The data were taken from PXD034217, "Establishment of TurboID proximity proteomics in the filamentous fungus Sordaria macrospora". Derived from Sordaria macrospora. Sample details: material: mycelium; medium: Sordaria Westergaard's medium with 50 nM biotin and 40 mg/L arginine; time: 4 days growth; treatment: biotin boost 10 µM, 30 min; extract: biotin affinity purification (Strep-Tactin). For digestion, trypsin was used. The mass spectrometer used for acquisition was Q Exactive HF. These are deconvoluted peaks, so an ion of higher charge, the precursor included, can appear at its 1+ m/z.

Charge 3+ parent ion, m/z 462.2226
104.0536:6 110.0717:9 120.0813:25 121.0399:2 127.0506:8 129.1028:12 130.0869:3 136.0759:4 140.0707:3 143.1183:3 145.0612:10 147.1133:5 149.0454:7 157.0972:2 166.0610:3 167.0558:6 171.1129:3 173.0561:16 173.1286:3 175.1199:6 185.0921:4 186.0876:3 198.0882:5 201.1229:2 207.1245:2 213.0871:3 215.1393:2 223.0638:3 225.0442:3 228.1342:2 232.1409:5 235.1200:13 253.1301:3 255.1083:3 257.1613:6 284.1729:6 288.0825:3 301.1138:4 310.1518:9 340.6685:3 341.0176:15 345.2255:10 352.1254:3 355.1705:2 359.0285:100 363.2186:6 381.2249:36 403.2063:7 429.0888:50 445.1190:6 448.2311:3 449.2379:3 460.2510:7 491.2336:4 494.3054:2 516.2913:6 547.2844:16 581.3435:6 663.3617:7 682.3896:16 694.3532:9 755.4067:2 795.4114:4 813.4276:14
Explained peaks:
immonium M	104.0536
immonium H	110.0717
y1-H2O	129.1028
y1-NH3	130.0869
a2	145.0612
y1	147.1133
b2	173.0561
internal GAG	186.0876
internal AGV	228.1342
y2	284.1729
b3	288.0825
internal GDGA	301.1138
y3	381.2249
y4	494.3054
y5	581.3435
y6	682.3896
y7-H2O	795.4114
y7	813.4276
Sequence: DGDGAGVMTSIPHK (confidence 0.99)
PTMs: none | Formula: C57H93N17O21S | Calculated monoisotopic mass: 1383.6453 Da | Precursor mass error: +0.5 ppm | Share of listed intensity explained: 28% | Bonds covered: 9 of 13 | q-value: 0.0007 | Source protein: Glutamate synthase [NADH] (SMACR_02431, A0A8S8ZNE8) | Location: 93-106